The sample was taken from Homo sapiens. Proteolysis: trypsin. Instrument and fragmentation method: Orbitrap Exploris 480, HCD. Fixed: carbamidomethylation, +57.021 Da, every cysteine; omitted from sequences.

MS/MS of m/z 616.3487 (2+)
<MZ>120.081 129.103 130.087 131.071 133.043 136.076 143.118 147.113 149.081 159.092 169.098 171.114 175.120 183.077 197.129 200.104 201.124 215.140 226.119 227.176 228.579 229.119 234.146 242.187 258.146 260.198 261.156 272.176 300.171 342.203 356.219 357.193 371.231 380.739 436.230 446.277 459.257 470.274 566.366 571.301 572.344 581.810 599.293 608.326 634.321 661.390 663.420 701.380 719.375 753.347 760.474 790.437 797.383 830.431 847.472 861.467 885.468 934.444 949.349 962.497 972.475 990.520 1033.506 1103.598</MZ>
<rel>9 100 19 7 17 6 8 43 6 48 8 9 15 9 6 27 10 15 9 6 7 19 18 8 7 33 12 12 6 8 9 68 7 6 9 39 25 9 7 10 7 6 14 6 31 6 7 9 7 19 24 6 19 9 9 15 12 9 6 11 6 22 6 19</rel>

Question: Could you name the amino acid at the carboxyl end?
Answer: Lysine, symbol K.

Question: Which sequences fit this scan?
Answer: KLEAESLNISK
Conf.: 99%
Competing matches: none close

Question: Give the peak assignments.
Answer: 129.103 y1-H2O | 130.087 y1-NH3 | 147.113 y1 | 234.146 y2 | 242.187 b2 | 371.231 b3 | 571.301 b5 | 661.390 y6 | 790.437 y7 | 861.467 y8 | 885.468 b8 | 990.520 y9 | 1103.598 y10

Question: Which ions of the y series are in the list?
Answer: y1, y2, y6, y7, y8, y9 and y10.